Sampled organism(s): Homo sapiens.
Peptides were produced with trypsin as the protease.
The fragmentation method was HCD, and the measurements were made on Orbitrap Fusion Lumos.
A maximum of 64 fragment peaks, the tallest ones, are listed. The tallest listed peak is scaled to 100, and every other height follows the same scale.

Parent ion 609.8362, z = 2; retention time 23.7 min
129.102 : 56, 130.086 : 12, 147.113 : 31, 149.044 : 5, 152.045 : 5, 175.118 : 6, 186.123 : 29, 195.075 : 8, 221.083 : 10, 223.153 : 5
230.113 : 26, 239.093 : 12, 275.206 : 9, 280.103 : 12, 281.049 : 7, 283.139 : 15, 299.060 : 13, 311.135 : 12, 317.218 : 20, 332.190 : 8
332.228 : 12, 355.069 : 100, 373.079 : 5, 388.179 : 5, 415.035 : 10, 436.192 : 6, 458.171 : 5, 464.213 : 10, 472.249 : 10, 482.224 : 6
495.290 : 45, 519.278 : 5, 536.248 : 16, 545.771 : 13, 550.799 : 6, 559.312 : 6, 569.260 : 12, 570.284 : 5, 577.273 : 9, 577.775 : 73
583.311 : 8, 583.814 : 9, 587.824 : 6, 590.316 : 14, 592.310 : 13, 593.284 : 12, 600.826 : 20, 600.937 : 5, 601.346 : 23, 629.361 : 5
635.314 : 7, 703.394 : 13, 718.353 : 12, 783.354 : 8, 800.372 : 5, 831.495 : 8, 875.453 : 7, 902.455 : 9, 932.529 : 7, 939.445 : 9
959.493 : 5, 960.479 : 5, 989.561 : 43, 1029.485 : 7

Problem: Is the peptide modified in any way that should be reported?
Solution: No, none to report.

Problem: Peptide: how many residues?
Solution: 12 residues.

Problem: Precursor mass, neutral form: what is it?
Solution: Taking the proton mass 1.00728 off the m/z and then multiplying by 2 gives 1217.658 Da.

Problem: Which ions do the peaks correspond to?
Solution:
m/z 147.11: y1 +K
m/z 317.22: y3 +GL
m/z 519.28: y5 +SD
m/z 590.32: y6 +A
m/z 703.39: y7 +I
m/z 831.50: y8 +K
m/z 932.53: y9 +T
m/z 989.56: y10 +G
m/z 495.29: y10++
m/z 559.31: y11++ +Q
m/z 230.11: b2 +TQ
m/z 388.18: b4 +GT
m/z 629.36: b6 +KI
m/z 902.46: b9 +ASD
m/z 129.10: y1-H2O
m/z 130.09: y1-NH3
m/z 550.80: y11-NH3++
m/z 600.83: parent-H2O++

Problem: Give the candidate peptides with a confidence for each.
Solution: {"TQGTKIASDGLK": 0.99}